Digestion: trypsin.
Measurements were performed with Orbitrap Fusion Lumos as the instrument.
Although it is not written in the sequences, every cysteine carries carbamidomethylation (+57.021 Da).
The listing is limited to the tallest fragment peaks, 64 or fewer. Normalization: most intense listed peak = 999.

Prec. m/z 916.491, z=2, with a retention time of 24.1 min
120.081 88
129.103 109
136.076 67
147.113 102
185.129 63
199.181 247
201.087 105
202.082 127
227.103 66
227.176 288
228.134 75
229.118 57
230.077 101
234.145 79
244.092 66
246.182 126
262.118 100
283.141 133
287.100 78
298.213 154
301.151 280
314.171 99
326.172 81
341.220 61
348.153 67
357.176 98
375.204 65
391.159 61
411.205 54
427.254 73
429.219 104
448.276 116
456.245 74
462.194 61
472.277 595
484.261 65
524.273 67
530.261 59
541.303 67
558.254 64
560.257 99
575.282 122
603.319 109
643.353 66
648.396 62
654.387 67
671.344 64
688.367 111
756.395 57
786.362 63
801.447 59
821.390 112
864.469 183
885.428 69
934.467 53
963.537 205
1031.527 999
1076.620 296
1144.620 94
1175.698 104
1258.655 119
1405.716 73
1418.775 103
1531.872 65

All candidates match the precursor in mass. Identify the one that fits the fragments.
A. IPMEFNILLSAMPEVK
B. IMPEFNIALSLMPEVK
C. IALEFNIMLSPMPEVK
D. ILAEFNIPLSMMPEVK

D

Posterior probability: 99%
Peaks accounted for:
ion	m/z
y9	1031.527
y4	472.277
b2	227.176
a2	199.181
b3	298.213
y2	246.182
y11	1258.655
y7	821.390
b6	688.367
y1-18	129.103
y5	603.319
internal-AE	201.087
internal-PLSM	429.219
y1	147.113
internal-FN	262.118
internal-PLSMM	560.257
internal-LAE	314.171
y10	1144.620
imm(F)	120.081
internal-PEV	326.172
internal-NI	228.134
y12	1405.716
b4	427.254
internal-AEF	348.153
internal-PE	227.103
internal-FNI	375.204
b6-17	671.344
internal-LA	185.129
internal-EFN	391.159
b7	801.447
internal-EV	229.118
y8	934.467
Probably mixed in: NSVLDQVIVTDSITLSK (2+), giving b2 202.082, y2 234.145, b3 301.151, y4 448.276, y6 648.396, y8 864.469, y9 963.537, y10 1076.620, y13 1418.775